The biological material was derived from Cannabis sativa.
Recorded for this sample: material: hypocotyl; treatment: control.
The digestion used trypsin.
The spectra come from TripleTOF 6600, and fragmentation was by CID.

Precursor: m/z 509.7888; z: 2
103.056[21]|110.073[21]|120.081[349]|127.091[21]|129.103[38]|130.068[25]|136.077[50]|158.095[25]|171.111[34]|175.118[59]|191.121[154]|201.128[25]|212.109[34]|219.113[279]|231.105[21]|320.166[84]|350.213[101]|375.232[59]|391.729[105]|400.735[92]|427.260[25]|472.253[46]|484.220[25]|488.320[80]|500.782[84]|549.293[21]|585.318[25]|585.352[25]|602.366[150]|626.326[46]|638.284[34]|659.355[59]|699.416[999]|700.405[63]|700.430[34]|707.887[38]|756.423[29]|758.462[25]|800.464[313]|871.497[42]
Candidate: FATPNLSLR
How sure: firm
PTMs: none
Calculated mass: 1017.5607 Da
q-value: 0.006
Order not shown by the fragments: S7-L8
Ion assignments: y1+ 175.118, y3+ 375.232, y4+ 488.320, y5+ 602.366, y6+ 699.416, y6++ 350.213, y7+ 800.464, y7++ 400.735, y8+ 871.497, b2+ 219.113, b3+ 320.166, y1-NH3+ 158.095, y7-H2O++ 391.729, b6-H2O+ 626.326, a2+ 191.121, precursor-H2O++ 500.782, imm(F) 120.081